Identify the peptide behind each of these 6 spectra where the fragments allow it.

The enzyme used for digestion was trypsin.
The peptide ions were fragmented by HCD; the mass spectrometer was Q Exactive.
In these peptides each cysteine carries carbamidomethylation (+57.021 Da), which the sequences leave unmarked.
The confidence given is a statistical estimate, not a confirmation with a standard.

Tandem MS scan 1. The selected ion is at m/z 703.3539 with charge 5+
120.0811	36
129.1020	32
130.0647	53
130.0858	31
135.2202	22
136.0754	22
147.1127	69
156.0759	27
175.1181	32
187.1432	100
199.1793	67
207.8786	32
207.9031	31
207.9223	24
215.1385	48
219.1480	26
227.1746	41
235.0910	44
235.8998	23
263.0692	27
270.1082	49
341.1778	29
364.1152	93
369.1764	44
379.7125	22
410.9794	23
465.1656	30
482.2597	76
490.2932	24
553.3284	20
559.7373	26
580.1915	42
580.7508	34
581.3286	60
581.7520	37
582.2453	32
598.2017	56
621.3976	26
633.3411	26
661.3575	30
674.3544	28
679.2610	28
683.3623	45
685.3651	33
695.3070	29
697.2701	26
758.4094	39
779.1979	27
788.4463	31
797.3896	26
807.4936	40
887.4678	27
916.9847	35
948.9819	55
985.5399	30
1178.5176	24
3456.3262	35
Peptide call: none found

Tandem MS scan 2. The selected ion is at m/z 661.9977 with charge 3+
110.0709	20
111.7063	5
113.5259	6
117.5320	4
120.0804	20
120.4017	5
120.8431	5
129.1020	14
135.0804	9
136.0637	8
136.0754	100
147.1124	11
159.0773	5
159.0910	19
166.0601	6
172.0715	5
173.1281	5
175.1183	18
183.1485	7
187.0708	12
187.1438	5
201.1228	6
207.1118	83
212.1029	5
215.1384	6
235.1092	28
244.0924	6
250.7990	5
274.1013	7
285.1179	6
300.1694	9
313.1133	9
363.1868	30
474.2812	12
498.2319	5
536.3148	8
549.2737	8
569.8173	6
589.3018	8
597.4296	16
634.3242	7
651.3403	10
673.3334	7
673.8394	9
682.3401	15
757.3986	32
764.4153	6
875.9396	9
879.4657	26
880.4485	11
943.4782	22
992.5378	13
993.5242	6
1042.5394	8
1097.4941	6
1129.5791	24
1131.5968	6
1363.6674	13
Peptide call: AYADSLPHSVWPADWIR (firm, 98%)
PTMs: none
Calculated mass: 1982.9639 Da
Explained intensity: 59%
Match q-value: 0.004
Order not fixed by the main ion series: A1-Y2, A3-L6, P7-H8, P12-A13, W15-I16
Assignments: 110.0709 imm. H, 136.0754 imm. Y, 159.0773 int AD-CO, 159.0910 imm. W, 173.1281 int SL-CO, 175.1183 y1, 187.0708 int AD, 201.1228 int SL, 207.1118 a2, 235.1092 b2, 274.1013 int ADS, 300.1694 int WI, 474.2812 y3, 589.3018 y4, 673.3334 y11-H2O 2+, 673.8394 y11-NH3 2+, 682.3401 y11 2+, 757.3986 y6, 943.4782 y7, 1042.5394 y8, 1129.5791 y9, 1363.6674 y11

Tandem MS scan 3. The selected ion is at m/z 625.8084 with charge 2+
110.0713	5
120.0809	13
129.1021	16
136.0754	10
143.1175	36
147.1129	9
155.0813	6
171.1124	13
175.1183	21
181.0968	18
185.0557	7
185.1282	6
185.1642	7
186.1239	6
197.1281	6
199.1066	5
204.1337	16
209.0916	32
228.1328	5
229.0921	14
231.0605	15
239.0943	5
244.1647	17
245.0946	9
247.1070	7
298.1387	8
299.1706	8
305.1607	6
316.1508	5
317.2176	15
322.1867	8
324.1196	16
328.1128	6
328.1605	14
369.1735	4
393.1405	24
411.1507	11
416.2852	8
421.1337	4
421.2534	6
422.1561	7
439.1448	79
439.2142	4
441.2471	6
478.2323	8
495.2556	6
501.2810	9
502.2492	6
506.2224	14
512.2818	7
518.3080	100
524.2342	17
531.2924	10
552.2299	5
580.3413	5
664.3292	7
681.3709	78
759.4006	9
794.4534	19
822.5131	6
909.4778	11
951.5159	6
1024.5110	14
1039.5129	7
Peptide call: EPDDIYPVFR (firm, 99%)
PTMs: none
Calculated mass: 1249.5979 Da
Explained intensity: 51%
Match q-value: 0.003
Order not fixed by the main ion series: E1-P2
Assignments: 120.0809 imm. F, 136.0754 imm. Y, 175.1183 y1, 197.1281 int PV, 199.1066 a2, 209.0916 b2-H2O, 231.0605 int DD, 305.1607 y2-NH3, 322.1867 y2, 324.1196 b3-H2O, 328.1128 int PDD, 421.2534 y3, 439.1448 b4-H2O, 501.2810 y4-NH3, 518.3080 y4, 552.2299 b5-H2O, 681.3709 y5, 794.4534 y6, 909.4778 y7, 1024.5110 y8

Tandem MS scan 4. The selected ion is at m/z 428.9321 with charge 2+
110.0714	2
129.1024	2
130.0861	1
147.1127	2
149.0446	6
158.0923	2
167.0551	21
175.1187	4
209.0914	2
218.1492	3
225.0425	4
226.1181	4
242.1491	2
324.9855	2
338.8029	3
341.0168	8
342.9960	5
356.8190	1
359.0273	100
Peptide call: unidentified

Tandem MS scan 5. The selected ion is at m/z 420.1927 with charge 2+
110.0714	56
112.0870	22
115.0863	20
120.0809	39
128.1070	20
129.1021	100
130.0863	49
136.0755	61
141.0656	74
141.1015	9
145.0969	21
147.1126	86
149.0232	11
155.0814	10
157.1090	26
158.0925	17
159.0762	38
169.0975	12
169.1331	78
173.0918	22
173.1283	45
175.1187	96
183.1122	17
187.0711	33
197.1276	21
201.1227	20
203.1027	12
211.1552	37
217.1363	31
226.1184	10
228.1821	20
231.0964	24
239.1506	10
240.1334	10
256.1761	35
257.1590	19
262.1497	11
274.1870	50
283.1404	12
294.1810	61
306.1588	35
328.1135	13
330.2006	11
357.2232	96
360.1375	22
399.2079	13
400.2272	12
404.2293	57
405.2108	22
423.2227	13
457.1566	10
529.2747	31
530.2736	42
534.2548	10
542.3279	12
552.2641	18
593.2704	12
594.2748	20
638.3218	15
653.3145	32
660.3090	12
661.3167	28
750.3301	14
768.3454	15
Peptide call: ADTEEFK (firm, 98%)
PTMs: none
Calculated mass: 838.3709 Da
Explained intensity: 29%
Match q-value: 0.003
Order not fixed by the main ion series: none
Assignments: 120.0809 imm. F, 129.1021 y1-H2O, 130.0863 y1-NH3, 147.1126 y1, 159.0762 a2, 187.0711 b2, 294.1810 y2, 360.1375 int TEE, 405.2108 y3-H2O, 423.2227 y3, 534.2548 y4-H2O, 552.2641 y4, 653.3145 y5, 750.3301 y6-H2O, 768.3454 y6

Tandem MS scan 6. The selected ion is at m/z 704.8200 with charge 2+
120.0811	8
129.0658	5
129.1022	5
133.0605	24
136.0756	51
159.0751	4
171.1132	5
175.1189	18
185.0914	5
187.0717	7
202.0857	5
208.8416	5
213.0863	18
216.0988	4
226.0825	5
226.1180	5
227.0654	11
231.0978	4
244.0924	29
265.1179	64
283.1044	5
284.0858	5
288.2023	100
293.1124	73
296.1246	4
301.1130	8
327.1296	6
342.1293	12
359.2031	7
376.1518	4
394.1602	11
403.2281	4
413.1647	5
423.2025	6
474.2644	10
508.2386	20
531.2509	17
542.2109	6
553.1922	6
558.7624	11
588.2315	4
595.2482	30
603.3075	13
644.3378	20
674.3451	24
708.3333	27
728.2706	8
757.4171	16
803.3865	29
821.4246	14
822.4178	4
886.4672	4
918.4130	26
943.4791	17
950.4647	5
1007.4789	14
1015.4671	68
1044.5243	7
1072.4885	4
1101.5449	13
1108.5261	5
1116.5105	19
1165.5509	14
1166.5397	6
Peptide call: DQGTGEILGDM(+15.99)TR (firm, 99%)
PTMs: oxidation on M11
Calculated mass: 1407.6300 Da
Explained intensity: 31%
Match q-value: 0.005
Order not fixed by the main ion series: D1-Q2, G9-D10, M11-T12
Assignments: 175.1189 y1, 216.0988 a2, 226.0825 b2-H2O, 227.0654 b2-NH3, 244.0924 b2, 283.1044 b3-H2O, 284.0858 b3-NH3, 301.1130 b3, 359.2031 y3-CH4SO, 423.2025 y3, 531.2509 y5-CH4SO, 588.2315 b6, 595.2482 y5, 644.3378 y6-CH4SO, 708.3333 y6, 757.4171 y7-CH4SO, 821.4246 y7, 886.4672 y8-CH4SO, 943.4791 y9-CH4SO, 950.4647 y8, 1007.4789 y9, 1044.5243 y10-CH4SO, 1101.5449 y11-CH4SO, 1108.5261 y10, 1165.5509 y11
Probable co-eluting peptide: YETPDEAEADIR (2+, m/z 704.81): 288.2023 y2, 293.1124 b2, 394.1602 b3, 403.2281 y3, 474.2644 y4, 603.3075 y5, 674.3451 y6, 803.3865 y7, 918.4130 y8, 1015.4671 y9, 1116.5105 y10